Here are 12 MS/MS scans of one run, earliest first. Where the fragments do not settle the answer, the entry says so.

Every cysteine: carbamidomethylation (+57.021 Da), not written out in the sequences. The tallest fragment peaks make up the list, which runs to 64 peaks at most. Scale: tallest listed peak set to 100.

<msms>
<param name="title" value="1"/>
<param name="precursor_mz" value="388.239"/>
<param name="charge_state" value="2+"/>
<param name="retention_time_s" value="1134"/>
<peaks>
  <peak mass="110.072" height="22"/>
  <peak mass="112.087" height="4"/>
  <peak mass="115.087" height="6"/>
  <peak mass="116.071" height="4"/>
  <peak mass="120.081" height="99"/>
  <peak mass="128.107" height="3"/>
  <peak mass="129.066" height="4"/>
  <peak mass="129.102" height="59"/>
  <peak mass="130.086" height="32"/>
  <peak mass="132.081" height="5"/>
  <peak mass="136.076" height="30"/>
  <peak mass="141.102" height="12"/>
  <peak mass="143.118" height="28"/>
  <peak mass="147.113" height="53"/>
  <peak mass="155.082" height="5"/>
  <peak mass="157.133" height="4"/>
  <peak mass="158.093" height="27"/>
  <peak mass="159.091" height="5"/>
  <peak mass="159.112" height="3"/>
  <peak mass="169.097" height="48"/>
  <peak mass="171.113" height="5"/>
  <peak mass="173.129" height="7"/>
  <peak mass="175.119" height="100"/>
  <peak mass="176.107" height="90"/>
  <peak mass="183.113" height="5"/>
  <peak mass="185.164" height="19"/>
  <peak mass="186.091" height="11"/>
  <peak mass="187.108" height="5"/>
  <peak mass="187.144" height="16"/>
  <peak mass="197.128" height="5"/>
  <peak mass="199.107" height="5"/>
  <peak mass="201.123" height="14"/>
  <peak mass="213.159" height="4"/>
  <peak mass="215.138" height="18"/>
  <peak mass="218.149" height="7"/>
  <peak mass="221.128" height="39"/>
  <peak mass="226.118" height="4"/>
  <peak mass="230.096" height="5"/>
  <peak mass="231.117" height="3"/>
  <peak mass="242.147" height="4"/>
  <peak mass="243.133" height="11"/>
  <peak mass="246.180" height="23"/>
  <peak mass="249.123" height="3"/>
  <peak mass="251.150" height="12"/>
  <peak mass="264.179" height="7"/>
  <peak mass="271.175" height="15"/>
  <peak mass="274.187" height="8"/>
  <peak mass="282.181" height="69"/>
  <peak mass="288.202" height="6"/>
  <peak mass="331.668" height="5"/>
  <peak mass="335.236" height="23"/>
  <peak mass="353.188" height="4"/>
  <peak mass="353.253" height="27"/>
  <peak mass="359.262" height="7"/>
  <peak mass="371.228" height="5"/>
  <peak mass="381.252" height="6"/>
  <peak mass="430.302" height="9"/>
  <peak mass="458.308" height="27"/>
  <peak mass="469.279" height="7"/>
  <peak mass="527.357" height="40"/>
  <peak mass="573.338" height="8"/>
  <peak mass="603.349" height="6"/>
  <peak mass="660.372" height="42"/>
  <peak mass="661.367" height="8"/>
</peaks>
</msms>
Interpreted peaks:
y1 +K 147.113
y2 +V 246.180
y3 +L 359.262
y4 +A 430.302
y5 +P 527.357
y5 2+ 264.179
b2 +FT 249.123
y1-H2O 129.102
y1-NH3 130.086
b2-H2O 231.117
a2 221.128
int PAL 282.181
int PALV 381.252
F immonium 120.081
Peptide call: FTPALVK
Confidence: more likely than not, 80%
Other possibilities: another sequence or form (less likely, 20%)

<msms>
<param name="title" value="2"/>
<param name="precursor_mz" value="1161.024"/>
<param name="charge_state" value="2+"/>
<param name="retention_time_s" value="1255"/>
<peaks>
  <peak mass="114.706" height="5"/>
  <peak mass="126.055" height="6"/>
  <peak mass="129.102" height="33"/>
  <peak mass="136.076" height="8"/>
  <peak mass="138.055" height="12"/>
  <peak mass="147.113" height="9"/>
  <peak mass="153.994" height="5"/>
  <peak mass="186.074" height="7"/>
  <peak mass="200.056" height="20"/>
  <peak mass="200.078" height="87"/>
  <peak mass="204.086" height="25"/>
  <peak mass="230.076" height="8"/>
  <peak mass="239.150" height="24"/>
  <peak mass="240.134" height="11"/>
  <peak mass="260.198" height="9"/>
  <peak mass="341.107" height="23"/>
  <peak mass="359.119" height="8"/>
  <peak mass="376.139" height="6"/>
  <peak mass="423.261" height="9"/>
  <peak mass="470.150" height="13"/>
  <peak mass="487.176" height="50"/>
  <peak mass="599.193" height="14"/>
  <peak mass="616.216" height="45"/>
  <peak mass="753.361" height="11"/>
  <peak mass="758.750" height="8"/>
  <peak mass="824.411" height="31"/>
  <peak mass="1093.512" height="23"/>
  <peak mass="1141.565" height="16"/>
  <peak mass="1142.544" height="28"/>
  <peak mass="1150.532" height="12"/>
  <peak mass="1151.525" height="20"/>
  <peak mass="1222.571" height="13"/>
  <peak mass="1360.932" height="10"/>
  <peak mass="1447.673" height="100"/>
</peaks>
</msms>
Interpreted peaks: -
Peptide call: no reliable match

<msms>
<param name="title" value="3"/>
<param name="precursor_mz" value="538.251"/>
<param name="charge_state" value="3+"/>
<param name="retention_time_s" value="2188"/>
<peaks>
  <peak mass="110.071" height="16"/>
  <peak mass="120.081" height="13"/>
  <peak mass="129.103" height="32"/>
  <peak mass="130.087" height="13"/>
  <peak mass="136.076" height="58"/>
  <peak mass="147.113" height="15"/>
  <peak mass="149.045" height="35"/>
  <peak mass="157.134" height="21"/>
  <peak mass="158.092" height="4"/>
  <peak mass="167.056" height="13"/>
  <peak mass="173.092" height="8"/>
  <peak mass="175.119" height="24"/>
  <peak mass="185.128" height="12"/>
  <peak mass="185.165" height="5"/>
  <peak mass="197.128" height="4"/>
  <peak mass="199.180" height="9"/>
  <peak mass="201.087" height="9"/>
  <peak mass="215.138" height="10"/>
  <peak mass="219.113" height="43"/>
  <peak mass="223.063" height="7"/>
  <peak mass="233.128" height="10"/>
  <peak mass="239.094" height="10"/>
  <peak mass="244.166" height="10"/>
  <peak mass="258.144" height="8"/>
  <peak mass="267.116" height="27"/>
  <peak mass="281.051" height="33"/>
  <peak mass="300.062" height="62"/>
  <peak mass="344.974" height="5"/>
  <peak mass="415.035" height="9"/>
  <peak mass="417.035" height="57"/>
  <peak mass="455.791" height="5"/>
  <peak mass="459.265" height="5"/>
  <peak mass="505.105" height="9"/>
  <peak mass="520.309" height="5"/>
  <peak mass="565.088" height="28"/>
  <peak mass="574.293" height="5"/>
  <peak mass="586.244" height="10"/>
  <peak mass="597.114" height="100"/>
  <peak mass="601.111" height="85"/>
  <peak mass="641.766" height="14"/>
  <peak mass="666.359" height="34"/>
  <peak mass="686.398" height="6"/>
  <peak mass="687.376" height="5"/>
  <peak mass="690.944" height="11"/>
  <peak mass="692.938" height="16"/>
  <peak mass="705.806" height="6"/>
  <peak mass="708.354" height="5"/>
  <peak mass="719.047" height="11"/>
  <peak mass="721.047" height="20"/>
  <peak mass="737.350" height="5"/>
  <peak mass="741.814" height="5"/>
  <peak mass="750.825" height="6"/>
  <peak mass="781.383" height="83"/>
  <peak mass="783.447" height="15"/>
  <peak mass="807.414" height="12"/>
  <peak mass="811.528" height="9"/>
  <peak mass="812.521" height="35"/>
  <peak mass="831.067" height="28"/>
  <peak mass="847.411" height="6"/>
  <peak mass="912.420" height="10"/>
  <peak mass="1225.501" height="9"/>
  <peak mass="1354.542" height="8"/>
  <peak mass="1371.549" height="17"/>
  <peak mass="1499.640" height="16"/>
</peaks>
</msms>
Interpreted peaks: -
Peptide call: not identified

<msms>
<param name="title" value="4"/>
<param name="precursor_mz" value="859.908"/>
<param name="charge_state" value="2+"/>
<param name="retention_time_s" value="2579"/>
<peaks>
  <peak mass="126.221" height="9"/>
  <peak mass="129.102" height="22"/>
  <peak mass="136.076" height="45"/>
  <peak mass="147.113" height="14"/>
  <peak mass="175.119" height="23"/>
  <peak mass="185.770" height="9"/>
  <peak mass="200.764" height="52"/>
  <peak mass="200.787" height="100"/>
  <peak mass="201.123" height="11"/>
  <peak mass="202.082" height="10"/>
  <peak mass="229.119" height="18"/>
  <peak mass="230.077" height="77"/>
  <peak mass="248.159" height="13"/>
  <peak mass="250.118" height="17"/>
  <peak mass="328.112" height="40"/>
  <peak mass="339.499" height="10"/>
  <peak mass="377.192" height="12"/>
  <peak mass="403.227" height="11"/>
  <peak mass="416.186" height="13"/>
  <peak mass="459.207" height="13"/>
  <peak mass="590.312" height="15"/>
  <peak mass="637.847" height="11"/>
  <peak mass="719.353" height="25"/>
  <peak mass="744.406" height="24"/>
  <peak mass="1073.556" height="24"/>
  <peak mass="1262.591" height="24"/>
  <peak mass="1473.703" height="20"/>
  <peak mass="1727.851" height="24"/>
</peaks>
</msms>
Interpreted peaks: -
Peptide call: none found

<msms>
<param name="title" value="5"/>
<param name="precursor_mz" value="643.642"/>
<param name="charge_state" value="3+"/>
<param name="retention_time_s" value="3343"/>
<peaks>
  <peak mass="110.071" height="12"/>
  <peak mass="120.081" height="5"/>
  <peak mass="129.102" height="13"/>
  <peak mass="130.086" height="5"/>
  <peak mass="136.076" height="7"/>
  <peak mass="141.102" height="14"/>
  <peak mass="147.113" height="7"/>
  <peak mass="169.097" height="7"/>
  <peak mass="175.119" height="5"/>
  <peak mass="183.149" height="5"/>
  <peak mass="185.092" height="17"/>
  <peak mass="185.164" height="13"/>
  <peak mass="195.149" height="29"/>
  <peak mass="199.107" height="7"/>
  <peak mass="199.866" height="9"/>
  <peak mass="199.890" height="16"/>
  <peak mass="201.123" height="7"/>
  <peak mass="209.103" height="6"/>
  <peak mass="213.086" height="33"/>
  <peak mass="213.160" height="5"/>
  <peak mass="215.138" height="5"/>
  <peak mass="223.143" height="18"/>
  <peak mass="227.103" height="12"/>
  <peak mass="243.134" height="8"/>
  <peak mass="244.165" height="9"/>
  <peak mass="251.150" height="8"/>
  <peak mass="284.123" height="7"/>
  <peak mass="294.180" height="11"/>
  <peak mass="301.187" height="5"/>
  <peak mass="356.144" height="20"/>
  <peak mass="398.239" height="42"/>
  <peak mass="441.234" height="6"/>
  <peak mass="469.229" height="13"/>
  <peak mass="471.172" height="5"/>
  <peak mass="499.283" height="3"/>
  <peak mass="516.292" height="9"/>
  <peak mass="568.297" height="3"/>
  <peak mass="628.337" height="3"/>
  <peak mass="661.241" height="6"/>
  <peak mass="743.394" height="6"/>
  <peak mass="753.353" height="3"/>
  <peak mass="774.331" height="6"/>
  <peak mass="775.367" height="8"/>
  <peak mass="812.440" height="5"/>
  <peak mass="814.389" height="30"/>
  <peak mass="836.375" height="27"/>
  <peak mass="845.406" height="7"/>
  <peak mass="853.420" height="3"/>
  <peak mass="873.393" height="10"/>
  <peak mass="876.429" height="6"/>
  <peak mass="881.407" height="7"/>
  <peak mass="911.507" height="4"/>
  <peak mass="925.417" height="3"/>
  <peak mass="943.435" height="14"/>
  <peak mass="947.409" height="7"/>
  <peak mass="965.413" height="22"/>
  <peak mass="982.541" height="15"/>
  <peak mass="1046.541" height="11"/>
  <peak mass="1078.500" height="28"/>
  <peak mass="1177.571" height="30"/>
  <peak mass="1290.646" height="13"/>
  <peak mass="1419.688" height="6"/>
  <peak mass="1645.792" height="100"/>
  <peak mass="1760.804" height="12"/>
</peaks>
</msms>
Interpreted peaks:
y1 +K 147.113
y7 743.394
b2 +IS 201.123
y1-H2O 129.102
y1-NH3 130.086
H immonium 110.071
Peptide call: ISDAIMHAMTDGPALEEK
Confidence: about even, 60%
Other possibilities: another sequence or form (about even, 40%)

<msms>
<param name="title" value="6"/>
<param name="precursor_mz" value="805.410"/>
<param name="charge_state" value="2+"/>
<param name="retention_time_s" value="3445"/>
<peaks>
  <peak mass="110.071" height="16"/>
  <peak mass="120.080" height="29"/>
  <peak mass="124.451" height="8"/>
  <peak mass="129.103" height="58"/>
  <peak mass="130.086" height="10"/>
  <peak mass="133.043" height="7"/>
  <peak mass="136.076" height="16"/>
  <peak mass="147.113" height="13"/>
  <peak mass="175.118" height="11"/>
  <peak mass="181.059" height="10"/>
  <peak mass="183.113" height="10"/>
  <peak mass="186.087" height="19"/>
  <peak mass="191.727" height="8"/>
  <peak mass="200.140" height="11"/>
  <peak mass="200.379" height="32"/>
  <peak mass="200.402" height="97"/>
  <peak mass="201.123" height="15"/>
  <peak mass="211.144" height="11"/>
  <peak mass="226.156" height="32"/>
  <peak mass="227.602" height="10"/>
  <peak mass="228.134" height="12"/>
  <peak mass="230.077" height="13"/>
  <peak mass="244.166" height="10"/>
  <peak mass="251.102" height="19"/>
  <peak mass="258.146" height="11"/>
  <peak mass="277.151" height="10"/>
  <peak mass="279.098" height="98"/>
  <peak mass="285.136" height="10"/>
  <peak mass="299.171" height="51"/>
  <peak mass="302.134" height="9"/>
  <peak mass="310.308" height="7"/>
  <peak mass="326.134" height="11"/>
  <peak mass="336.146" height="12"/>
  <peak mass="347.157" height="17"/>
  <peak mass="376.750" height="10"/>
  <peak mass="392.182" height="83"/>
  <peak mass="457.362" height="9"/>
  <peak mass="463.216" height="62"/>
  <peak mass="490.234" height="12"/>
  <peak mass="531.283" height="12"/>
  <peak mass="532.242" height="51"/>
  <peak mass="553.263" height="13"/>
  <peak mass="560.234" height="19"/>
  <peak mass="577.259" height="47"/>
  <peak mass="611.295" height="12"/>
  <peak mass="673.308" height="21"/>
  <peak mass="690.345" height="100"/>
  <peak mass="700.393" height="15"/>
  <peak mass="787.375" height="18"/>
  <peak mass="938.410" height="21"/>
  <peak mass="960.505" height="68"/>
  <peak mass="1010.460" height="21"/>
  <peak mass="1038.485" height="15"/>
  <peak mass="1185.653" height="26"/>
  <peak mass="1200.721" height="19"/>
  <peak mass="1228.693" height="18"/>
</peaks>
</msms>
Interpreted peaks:
y1 +K 147.113
b4 490.234
b5 +S 577.259
b6 +L 690.345
y1-H2O 129.103
y1-NH3 130.086
b2-NH3 211.144
b5-NH3 560.234
Peptide call: KVM[Oxidation]DSLQDSKDSLK
Confidence: about even, 45%
Other possibilities: another sequence or form (about even, 55%)

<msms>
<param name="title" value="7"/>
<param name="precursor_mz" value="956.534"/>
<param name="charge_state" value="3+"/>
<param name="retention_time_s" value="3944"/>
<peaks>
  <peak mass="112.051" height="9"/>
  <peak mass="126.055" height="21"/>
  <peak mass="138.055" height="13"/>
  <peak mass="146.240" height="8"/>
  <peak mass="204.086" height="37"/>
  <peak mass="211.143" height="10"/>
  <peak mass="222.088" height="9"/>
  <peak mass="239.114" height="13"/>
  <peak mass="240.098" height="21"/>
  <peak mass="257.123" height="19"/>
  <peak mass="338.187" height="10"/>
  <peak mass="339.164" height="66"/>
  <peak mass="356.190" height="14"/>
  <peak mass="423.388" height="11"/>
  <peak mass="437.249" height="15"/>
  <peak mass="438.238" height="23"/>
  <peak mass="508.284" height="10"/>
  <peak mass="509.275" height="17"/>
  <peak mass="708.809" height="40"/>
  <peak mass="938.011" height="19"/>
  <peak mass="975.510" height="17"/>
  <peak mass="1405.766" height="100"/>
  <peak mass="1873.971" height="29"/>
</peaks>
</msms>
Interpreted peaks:
y14 1405.766
y19 2+ 938.011
b2 +QQ 257.123
b3 +V 356.190
b2-H2O 239.114
b2-NH3 240.098
b3-H2O 338.187
b3-NH3 339.164
b4-H2O 437.249
b4-NH3 438.238
b5-H2O 508.284
b5-NH3 509.275
int PL 211.143
Peptide call: QQVVAVGTPLPTASLPVGAHQGPVMLTAK
Confidence: about even, 60%
Other possibilities: another sequence or form (about even, 40%)

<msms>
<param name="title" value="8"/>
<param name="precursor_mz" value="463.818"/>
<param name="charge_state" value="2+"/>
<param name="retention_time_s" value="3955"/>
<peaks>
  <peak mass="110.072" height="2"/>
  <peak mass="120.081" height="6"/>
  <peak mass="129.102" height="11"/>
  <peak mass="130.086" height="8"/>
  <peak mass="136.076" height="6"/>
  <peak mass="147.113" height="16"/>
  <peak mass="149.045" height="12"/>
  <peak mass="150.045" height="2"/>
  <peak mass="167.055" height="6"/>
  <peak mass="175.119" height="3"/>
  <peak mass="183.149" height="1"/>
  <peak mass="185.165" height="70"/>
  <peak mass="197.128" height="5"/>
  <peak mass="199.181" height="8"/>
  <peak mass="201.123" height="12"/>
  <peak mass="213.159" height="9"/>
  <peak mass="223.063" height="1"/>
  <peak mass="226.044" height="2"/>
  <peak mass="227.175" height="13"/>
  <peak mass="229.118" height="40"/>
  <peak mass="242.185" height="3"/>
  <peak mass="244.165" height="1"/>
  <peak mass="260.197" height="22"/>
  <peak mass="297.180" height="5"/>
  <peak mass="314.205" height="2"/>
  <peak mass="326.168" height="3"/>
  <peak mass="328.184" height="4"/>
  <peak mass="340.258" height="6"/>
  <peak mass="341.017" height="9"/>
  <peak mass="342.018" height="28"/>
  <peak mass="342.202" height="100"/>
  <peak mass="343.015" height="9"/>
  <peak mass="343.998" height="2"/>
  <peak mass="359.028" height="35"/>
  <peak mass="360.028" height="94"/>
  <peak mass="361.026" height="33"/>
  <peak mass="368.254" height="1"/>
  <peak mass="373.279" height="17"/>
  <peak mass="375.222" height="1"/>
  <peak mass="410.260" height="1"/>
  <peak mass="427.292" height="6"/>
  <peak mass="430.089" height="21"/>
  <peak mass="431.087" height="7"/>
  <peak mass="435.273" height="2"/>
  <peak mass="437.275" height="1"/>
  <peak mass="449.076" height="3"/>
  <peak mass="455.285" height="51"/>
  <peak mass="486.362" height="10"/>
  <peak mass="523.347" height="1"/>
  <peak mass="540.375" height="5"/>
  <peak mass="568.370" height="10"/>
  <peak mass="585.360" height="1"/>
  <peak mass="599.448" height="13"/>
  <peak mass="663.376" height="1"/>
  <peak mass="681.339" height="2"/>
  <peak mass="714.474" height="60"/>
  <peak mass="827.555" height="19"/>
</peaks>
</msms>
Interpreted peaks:
y1 +K 147.113
y2 +I 260.197
y3 +L 373.279
y4 +L 486.362
y5 +L 599.448
y6 +D 714.474
y7 +I 827.555
b2 +VI 213.159
b3 +D 328.184
y1-H2O 129.102
y1-NH3 130.086
y2-H2O 242.185
a2 185.165
int LLL 340.258
int IDL 342.202
int IDLL 455.285
Peptide call: VIDLLLIK
Confidence: almost certain, 99%

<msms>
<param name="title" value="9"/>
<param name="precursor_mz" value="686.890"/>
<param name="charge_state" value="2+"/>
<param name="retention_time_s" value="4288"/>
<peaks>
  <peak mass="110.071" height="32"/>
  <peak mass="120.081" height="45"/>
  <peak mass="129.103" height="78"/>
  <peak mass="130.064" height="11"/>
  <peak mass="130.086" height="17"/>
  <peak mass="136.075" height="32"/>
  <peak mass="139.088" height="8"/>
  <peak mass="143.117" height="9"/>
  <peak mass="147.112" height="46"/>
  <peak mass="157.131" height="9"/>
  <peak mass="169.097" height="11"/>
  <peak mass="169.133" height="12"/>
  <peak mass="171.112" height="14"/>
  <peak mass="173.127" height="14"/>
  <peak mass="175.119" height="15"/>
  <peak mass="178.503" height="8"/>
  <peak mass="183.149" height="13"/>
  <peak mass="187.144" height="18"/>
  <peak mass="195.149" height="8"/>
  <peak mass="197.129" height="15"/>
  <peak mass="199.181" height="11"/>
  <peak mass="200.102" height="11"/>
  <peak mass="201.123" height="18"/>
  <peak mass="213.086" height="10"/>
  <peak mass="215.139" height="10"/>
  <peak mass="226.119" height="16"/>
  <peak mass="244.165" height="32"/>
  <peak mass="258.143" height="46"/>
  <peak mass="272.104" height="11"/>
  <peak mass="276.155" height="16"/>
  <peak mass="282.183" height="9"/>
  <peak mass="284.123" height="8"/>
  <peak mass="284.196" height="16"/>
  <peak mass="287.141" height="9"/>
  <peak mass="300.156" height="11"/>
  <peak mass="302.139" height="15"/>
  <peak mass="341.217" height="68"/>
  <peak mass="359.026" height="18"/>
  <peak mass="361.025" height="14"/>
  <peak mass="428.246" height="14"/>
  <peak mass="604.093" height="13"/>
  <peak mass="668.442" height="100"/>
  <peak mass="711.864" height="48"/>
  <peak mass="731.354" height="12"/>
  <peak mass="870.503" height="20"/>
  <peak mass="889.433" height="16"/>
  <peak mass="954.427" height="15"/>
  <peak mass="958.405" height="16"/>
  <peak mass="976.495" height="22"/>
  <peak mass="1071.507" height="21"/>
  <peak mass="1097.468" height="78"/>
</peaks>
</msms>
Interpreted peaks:
y1 +K 147.112
y2 +P 244.165
y3 +P 341.217
y4 +S 428.246
y8 976.495
b2 +IG 171.112
b3 +L 284.196
y1-H2O 129.103
y1-NH3 130.086
a2 143.117
F immonium 120.081
Peptide call: IGLIQFCISPPK
Confidence: more likely than not, 75%
Other possibilities: another sequence or form (less likely, 25%)

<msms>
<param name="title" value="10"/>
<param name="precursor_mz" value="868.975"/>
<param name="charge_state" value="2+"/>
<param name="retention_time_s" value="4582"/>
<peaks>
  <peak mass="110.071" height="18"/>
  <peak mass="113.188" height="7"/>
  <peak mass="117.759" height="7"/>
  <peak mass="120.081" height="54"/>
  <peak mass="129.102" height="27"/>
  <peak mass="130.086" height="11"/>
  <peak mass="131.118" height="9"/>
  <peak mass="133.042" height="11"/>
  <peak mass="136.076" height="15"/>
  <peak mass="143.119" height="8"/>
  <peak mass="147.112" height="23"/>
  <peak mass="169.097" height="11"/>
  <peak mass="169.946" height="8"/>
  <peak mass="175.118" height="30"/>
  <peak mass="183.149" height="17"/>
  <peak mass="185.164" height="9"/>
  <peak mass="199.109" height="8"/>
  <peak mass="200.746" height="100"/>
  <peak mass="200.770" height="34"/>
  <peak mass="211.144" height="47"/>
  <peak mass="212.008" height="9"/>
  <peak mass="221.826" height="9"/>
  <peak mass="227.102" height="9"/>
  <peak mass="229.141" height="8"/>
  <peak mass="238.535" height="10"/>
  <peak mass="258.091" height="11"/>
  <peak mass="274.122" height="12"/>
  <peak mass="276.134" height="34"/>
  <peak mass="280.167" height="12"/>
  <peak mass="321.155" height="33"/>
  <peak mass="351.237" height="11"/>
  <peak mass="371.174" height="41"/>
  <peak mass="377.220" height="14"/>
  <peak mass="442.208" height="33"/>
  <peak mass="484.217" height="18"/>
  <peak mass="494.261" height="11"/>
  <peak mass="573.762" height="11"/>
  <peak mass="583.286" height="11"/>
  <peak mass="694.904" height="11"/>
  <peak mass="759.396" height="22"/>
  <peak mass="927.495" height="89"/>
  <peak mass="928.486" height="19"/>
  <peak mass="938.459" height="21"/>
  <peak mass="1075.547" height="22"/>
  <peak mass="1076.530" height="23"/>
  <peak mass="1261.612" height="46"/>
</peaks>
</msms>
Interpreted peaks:
y1 +K 147.112
y6 759.396
y8 +PA 927.495
b2 +LP 211.144
b3 +C 371.174
y1-H2O 129.102
y1-NH3 130.086
a2 183.149
int PCLA 442.208
int PAPEV 494.261
C(cam) immonium 133.042
Peptide call: LPCLAVGVPAPEVTWK
Confidence: more likely than not, 70%
Other possibilities: another sequence or form (less likely, 30%)

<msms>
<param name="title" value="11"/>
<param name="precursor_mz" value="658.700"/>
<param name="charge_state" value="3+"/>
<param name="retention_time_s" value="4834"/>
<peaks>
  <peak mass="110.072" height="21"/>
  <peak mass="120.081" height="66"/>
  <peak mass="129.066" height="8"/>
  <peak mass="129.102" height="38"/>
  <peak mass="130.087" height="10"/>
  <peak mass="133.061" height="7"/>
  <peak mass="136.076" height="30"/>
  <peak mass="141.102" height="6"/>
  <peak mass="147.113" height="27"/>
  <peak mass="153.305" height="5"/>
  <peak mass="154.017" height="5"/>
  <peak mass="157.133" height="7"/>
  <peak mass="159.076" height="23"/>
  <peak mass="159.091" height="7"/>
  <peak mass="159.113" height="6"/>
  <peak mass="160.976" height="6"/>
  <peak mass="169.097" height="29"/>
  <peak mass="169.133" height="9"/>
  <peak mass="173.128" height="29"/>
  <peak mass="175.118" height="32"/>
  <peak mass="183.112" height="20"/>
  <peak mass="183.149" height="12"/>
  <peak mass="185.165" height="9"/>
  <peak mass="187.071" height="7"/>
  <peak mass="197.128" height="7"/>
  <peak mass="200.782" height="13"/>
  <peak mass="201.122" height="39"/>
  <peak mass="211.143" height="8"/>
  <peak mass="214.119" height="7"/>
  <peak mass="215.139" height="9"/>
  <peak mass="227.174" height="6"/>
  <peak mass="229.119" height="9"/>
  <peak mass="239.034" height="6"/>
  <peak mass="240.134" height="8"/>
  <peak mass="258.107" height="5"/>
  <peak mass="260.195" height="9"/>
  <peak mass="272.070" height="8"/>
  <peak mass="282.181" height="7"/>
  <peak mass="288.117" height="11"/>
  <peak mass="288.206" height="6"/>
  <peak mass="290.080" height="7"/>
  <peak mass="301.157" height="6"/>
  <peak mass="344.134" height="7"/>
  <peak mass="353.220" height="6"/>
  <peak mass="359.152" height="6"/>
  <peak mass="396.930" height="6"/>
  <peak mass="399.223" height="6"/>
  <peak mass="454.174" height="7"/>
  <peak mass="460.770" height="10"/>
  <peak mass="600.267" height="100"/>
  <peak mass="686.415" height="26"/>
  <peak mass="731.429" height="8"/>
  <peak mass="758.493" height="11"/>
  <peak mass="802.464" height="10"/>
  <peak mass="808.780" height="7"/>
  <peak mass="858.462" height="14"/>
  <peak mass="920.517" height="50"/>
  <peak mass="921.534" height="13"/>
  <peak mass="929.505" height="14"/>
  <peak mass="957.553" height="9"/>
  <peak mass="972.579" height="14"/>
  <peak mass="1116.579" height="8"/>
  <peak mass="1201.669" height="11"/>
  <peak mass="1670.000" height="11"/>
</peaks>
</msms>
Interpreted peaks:
y1 +R 175.118
y2 +I 288.206
y6 686.415
y8 +PH 920.517
y8 2+ 460.770
b2 +EC 290.080
b2-H2O 272.070
H immonium 110.072
Peptide call: ECLSVIAPAIPHAVDLIR
Confidence: about even, 50%
Other possibilities: another sequence or form (about even, 50%)

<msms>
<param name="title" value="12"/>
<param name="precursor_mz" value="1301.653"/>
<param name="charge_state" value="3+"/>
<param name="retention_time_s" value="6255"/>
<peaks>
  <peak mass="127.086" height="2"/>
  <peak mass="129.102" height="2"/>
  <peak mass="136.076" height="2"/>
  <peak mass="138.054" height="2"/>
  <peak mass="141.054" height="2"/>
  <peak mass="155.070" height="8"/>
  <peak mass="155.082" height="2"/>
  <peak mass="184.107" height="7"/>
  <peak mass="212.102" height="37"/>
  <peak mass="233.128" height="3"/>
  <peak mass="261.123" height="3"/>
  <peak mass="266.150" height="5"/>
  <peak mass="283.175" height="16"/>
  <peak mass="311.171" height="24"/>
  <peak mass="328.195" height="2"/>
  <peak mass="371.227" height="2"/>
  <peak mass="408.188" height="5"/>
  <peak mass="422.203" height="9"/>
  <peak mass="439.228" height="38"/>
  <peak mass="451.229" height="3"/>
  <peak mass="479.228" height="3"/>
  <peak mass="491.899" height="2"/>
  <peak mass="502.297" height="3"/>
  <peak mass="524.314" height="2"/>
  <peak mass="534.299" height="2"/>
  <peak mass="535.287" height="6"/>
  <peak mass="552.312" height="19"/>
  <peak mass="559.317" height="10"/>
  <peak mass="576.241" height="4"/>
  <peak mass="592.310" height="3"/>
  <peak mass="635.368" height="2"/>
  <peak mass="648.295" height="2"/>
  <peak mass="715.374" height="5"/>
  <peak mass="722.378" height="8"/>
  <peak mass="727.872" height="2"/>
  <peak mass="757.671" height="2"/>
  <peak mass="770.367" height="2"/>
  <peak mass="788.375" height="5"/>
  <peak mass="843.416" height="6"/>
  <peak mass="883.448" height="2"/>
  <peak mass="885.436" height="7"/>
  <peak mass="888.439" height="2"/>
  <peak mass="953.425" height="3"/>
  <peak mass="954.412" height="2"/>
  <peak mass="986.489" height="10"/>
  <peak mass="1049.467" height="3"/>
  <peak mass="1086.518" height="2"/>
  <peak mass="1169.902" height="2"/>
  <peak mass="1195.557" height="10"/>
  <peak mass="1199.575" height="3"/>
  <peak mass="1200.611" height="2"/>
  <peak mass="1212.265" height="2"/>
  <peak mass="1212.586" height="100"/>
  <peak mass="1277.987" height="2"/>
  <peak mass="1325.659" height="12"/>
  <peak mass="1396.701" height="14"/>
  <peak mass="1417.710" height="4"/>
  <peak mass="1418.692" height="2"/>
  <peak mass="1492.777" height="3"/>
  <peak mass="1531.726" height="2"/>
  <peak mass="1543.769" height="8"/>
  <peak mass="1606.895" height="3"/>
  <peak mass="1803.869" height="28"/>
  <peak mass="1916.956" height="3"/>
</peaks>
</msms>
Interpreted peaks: -
Peptide call: no peptide assigned

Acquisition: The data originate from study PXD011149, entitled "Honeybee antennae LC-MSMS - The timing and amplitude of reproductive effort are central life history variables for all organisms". Biological source: Apis mellifera. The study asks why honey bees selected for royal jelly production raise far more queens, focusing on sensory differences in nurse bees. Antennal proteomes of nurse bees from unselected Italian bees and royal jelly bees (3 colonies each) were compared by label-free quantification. Peptides were produced with trypsin as the protease. Note that the instrument was Q Exactive.